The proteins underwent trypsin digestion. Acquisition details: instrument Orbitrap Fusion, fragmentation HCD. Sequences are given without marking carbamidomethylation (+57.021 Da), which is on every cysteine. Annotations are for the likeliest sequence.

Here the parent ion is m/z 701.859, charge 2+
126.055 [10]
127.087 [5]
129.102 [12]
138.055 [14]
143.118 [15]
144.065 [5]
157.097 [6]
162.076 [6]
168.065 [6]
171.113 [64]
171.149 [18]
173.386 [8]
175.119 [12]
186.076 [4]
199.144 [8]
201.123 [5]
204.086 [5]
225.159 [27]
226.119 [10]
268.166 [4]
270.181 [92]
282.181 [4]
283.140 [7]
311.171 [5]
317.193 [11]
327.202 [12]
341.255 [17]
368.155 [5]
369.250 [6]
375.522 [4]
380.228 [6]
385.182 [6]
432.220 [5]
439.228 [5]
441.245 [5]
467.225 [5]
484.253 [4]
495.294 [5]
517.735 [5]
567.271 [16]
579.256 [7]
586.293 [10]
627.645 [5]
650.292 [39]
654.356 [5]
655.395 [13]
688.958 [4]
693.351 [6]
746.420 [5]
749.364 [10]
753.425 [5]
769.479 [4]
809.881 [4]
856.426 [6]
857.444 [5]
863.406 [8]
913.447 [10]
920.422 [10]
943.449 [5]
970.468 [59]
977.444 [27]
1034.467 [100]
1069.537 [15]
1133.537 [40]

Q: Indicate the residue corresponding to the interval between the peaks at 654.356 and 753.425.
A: The observed gap, 99.069, agrees with the residue mass of valine (V), 99.068.

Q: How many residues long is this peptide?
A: 15 residues in total.

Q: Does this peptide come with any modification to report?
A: Yes, it carries oxidation on M11.

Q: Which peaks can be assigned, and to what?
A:
y1 175.12
y3 317.19
y4 432.22
y5 579.26
y6 650.29
y7 749.36
y8 863.41
y9 920.42
y10 977.44
y11 1034.47
y11++ 517.74
y12 1133.54
y12++ 567.27
b2 171.11
b3 270.18
b4 369.25
b8 654.36
b9 753.43
y6-CH4SO 586.29
y9-CH4SO 856.43
y10-CH4SO 913.45
y11-CH4SO 970.47
y12-CH4SO 1069.54
a2 143.12
a4 341.26
parent-NH3++ 693.35
int(VG-CO) 129.10
int(VG) 157.10
int(VV-CO) 171.15
int(VV) 199.14
int(AVVG) 327.20

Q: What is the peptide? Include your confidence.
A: VAVVGGGNVAM(ox)DAAR
Confidence: 0.99
Other contenders: none in contention

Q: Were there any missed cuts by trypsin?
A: No, none.

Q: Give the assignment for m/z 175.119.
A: Ion y1 is the peak at m/z 175.119: the last residue (R), charge 1+.

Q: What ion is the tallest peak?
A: m/z 1034.467 is assigned as y11, that is, the last 11 residues (GGGNVAMDAAR), charge 1+.

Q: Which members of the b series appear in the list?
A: b2, b3, b4, b8 and b9.